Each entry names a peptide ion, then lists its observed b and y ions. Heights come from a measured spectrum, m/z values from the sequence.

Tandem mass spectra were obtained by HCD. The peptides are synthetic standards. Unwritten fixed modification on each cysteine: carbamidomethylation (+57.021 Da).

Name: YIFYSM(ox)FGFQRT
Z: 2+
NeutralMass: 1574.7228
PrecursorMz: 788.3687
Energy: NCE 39
mz_array: [277.155,755.383,608.315,989.451,551.294,404.225,276.167,1299.583,120.066,1152.514,424.223,902.419]
intensity_array: [100,54,48,17,16,15,14,11,10,10,9,5]
label: ["b2","y6","y5","y8","y4","y3","y2","y10","y1","y9","b3","y7"]

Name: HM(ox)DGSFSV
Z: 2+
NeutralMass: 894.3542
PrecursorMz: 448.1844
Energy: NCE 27
mz_array: [205.118,691.250,118.086,778.282,544.182,389.645,285.102,400.129,457.150]
intensity_array: [100,95,88,65,56,18,10,8,7]
label: ["y2","b6","y1","b7","b5","b7++","b2","b3","b4"]

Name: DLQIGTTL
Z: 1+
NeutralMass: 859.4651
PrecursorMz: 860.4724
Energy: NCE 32
mz_array: [357.177,229.118,470.261,527.282,504.303,233.150,628.330,632.361,334.197]
intensity_array: [100,37,11,9,8,7,3,3,2]
label: ["b3","b2","b4","b5","y5","y2","b6","y6","y3"]

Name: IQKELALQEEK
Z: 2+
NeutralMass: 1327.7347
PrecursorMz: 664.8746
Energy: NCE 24
mz_array: [1087.599,544.303,242.150,959.504,608.333,717.378,830.462,646.341,499.287,612.372,276.155,533.257,683.409,796.493,1053.594,370.245,405.198,147.113,1182.636,924.551]
intensity_array: [100,82,79,60,36,34,34,19,18,15,13,13,12,10,10,9,9,8,7,5]
label: ["y9","y9++","b2","y8","y10++","y6","y7","y5","b4","b5","y2","y4","b6","b7","b9","b3","y3","y1","b10","b8"]

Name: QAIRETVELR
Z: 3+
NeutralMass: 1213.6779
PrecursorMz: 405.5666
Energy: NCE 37
mz_array: [288.203,175.119,417.246,516.314,508.298,543.817,451.756,617.362,746.404]
intensity_array: [100,74,71,31,26,23,14,13,13]
label: ["y2","y1","y3","y4","y8++","y9++","y7++","y5","y6"]